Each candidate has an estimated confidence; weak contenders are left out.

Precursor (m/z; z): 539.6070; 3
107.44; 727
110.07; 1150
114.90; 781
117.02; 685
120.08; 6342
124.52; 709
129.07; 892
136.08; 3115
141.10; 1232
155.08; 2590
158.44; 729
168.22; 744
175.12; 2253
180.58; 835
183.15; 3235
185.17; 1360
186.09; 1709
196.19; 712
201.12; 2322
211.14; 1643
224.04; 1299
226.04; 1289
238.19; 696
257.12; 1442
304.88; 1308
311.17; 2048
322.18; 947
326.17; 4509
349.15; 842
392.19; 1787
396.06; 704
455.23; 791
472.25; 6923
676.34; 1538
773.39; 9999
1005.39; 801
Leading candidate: AGGAYVPIDPGFPAER - strong
Modifications: none
Calculated monoisotopic mass: 1615.7995 Da
Error: -0.2 ppm
Matched intensity: 68%
Cleavages seen: 7 of 15
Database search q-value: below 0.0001
Species: Bacillus subtilis
Order not fixed by the main ion series: A1-G2, Y5-D9, G11-F12, P13-E15
Fragment matches: 175.12 [y1 +R], 472.25 [y4 +PAE], 676.34 [y6 +GF], 773.39 [y7 +P], 129.07 [b2 +AG], 186.09 [b3 +G], 257.12 [b4 +A], 455.23 [y4-NH3], 155.08 [internal-PG], 183.15 [internal-PI-CO], 211.14 [internal-PI], 326.17 [internal-PID], 349.15 [internal-GGAY], 120.08 [imm. F], 136.08 [imm. Y]

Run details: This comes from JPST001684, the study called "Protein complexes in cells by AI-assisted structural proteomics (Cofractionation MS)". Organism(s): Bacillus subtilis subsp. subtilis str. 168. Conditions of this sample: strain: 168. enzyme=trypsin. The peptides were measured on Q Exactive.